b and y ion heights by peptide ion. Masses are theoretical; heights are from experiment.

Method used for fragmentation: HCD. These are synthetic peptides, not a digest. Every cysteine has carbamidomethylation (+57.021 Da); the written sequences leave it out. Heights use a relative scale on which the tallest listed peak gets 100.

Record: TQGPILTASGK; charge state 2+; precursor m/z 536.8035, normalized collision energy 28
147.113 : 1 "y_1"
204.134 : 2 "y_2"
230.114 : 48 "b_2"
287.135 : 10 "b_3"
291.166 : 3 "y_3"
362.203 : 4 "y_4"
384.188 : 1 "b_4"
393.740 : 5 "y_8²⁺"
422.250 : 3 "y_9²⁺"
463.251 : 11 "y_5"
486.280 : 3 "y_10²⁺"
497.272 : 5 "b_5"
576.335 : 9 "y_6"
610.356 : 1 "b_6"
689.419 : 2 "y_7"
711.404 : 1 "b_7"
782.441 : 1 "b_8"
786.472 : 18 "y_8"
843.493 : 100 "y_9"
869.473 : 1 "b_9"
926.494 : 1 "b_10"
971.552 : 1 "y_10"

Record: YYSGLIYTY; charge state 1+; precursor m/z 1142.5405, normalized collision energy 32
182.081 : 8 "y_1"
283.129 : 42 "y_2"
327.134 : 60 "b_2"
414.166 : 19 "b_3"
446.192 : 8 "y_3"
471.187 : 35 "b_4"
584.271 : 100 "b_5"
697.356 : 26 "b_6"
860.419 : 4 "b_7"
961.467 : 1 "b_8"

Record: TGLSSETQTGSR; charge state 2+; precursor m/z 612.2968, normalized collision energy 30
159.076 : 24 "b_2"
175.119 : 10 "y_1"
262.151 : 5 "y_2"
272.160 : 37 "b_3"
319.172 : 11 "y_3"
359.193 : 19 "b_4"
420.220 : 18 "y_4"
433.204 : 6 "y_8²⁺"
476.720 : 4 "y_9²⁺"
533.262 : 20 "y_10²⁺"
548.279 : 26 "y_5"
561.773 : 7 "y_11²⁺"
575.267 : 5 "b_6"
649.326 : 45 "y_6"
778.369 : 36 "y_7"
804.373 : 6 "b_8"
865.401 : 65 "y_8"
952.433 : 100 "y_9"
1065.517 : 7 "y_10"

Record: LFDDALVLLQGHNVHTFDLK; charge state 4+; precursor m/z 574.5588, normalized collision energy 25
147.113 : 10 "y_1"
260.197 : 52 "y_2"
261.160 : 39 "b_2"
376.187 : 8 "b_3"
470.249 : 6 "y_12³⁺"
507.944 : 10 "y_13³⁺"
540.967 : 10 "y_14³⁺"
555.788 : 5 "y_9²⁺"
562.251 : 7 "b_5"
578.661 : 8 "y_15³⁺"
584.299 : 24 "y_10²⁺"
602.340 : 12 "y_16³⁺"
623.340 : 7 "y_5"
640.683 : 10 "y_17³⁺"
648.328 : 29 "y_11²⁺"
675.335 : 10 "b_6"
679.025 : 74 "y_18³⁺"
679.346 : 100 "b_18³⁺"
704.870 : 46 "y_12²⁺"
728.048 : 49 "y_19³⁺"
760.399 : 6 "y_6"
761.412 : 70 "y_13²⁺"
774.403 : 12 "b_7"
810.946 : 53 "y_14²⁺"
867.489 : 20 "y_15²⁺"
903.007 : 6 "y_16²⁺"
960.521 : 12 "y_17²⁺"

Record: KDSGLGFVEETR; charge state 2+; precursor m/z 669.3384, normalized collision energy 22
175.119 : 10 "y_1"
244.129 : 40 "b_2"
276.167 : 100 "y_2"
331.161 : 10 "b_3"
388.183 : 6 "b_4"
405.209 : 19 "y_3"
501.267 : 43 "b_5"
534.252 : 18 "y_4"
558.288 : 7 "b_6"
605.291 : 25 "y_11²⁺"
633.320 : 25 "y_5"
705.357 : 16 "b_7"
780.389 : 17 "y_6"
804.425 : 11 "b_8"
837.410 : 71 "y_7"
933.468 : 12 "b_9"
950.494 : 10 "y_8"
1007.516 : 13 "y_9"
1062.510 : 53 "b_10"
1094.548 : 51 "y_10"
1163.558 : 6 "b_11"
1209.575 : 73 "y_11"

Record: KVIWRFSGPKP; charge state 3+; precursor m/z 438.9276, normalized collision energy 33
116.071 : 100 "y_1"
171.113 : 1 "y_3²⁺"
228.171 : 4 "b_2"
244.166 : 2 "y_2"
341.218 : 1 "y_3"
341.255 : 2 "b_3"
342.221 : 1 "b_5²⁺"
487.782 : 7 "b_8²⁺"
536.309 : 4 "b_9²⁺"
544.306 : 7 "y_9²⁺"
593.840 : 6 "y_10²⁺"
600.356 : 4 "b_10²⁺"
632.340 : 1 "y_6"
683.435 : 1 "b_5"
788.441 : 1 "y_7"
974.557 : 12 "b_8"
1071.610 : 16 "b_9"

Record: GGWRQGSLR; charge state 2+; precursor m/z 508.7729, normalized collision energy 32
115.050 : 5 "b_2"
175.119 : 100 "y_1"
288.203 : 9 "y_2"
301.130 : 10 "b_3"
358.712 : 5 "y_6²⁺"
365.175 : 2 "b_7²⁺"
375.235 : 4 "y_3"
421.717 : 2 "b_8²⁺"
432.257 : 38 "y_4"
451.751 : 8 "y_7²⁺"
457.231 : 21 "b_4"
480.262 : 3 "y_8²⁺"
560.315 : 56 "y_5"
585.289 : 3 "b_5"
642.311 : 7 "b_6"
729.343 : 28 "b_7"
842.427 : 31 "b_8"
902.495 : 2 "y_7"

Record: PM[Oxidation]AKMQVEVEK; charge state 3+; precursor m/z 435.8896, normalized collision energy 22
147.113 : 39 "y_1"
245.095 : 13 "b_2"
276.155 : 4 "y_2"
352.167 : 3 "b_6²⁺"
375.224 : 8 "y_3"
401.701 : 14 "b_7²⁺"
431.721 : 7 "y_7²⁺"
444.228 : 3 "b_4"
466.222 : 26 "b_8²⁺"
495.768 : 4 "y_8²⁺"
504.266 : 19 "y_4"
515.757 : 40 "b_9²⁺"
531.287 : 56 "y_9²⁺"
580.278 : 40 "b_10²⁺"
603.335 : 25 "y_5"
604.804 : 100 "y_10²⁺"
862.434 : 3 "y_7"
931.438 : 3 "b_8"

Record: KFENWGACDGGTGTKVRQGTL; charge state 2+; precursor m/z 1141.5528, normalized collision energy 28
405.213 : 11 "b_3"
519.256 : 10 "b_4"
574.331 : 25 "y_5"
673.399 : 16 "y_6"
705.336 : 23 "b_5"
762.357 : 8 "b_6"
801.494 : 13 "y_7"
833.394 : 19 "b_7"
882.428 : 13 "y_17²⁺"
932.942 : 13 "b_17²⁺"
939.450 : 37 "y_18²⁺"
959.563 : 14 "y_9"
993.425 : 9 "b_8"
996.971 : 19 "b_18²⁺"
1003.971 : 43 "y_19²⁺"
1025.482 : 11 "b_19²⁺"
1060.611 : 6 "y_10"
1076.005 : 24 "b_20²⁺"
1077.505 : 54 "y_20²⁺"
1108.452 : 80 "b_9"
1117.632 : 9 "y_11"
1174.654 : 100 "y_12"
1289.681 : 10 "y_13"
1449.711 : 13 "y_14"
1520.749 : 7 "y_15"
1577.770 : 11 "y_16"
1763.849 : 6 "y_17"

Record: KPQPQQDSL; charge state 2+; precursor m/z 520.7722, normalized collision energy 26
132.102 : 42 "y_1"
219.134 : 69 "y_2"
226.155 : 40 "b_2"
290.166 : 3 "b_5²⁺"
334.161 : 10 "y_3"
354.214 : 100 "b_3"
411.709 : 29 "b_7²⁺"
455.225 : 57 "b_8²⁺"
462.219 : 10 "y_4"
579.325 : 41 "b_5"
590.278 : 2 "y_5"
687.331 : 49 "y_6"
707.383 : 51 "b_6"
815.389 : 8 "y_7"
822.410 : 93 "b_7"
909.442 : 72 "b_8"
912.442 : 2 "y_8"

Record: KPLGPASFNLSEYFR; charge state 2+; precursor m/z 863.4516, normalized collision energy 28
175.119 : 10 "y_1"
226.155 : 18 "b_2"
322.187 : 4 "y_2"
339.239 : 24 "b_3"
396.261 : 23 "b_4"
485.251 : 15 "y_3"
493.313 : 1 "b_5"
513.293 : 2 "b_10²⁺"
564.350 : 7 "b_6"
614.293 : 2 "y_4"
621.330 : 1 "b_12²⁺"
651.382 : 4 "b_7"
665.825 : 10 "y_11²⁺"
694.336 : 15 "y_12²⁺"
701.325 : 9 "y_5"
750.878 : 9 "y_13²⁺"
798.451 : 3 "b_8"
799.404 : 100 "y_14²⁺"
814.409 : 6 "y_6"
912.494 : 2 "b_9"
928.452 : 11 "y_7"
1025.578 : 6 "b_10"
1075.521 : 13 "y_8"
1112.610 : 2 "b_11"
1162.553 : 16 "y_9"
1233.590 : 6 "y_10"
1241.652 : 7 "b_12"
1330.643 : 36 "y_11"
1387.664 : 64 "y_12"
1404.716 : 3 "b_13"
1500.748 : 31 "y_13"
1551.784 : 5 "b_14"
1597.801 : 21 "y_14"

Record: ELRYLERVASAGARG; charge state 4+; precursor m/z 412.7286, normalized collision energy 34
180.603 : 4 "y_4²⁺"
232.140 : 7 "y_2"
303.178 : 22 "y_3"
360.199 : 100 "y_4"
399.235 : 4 "b_3"
417.226 : 2 "y_12³⁺"
422.741 : 4 "y_9²⁺"
431.236 : 20 "y_5"
469.260 : 8 "y_13³⁺"
480.767 : 3 "b_7²⁺"
487.262 : 17 "y_10²⁺"
506.955 : 8 "y_14³⁺"
518.268 : 7 "y_6"
543.804 : 6 "y_11²⁺"
565.819 : 4 "b_9²⁺"
589.305 : 4 "y_7"
609.336 : 7 "b_10²⁺"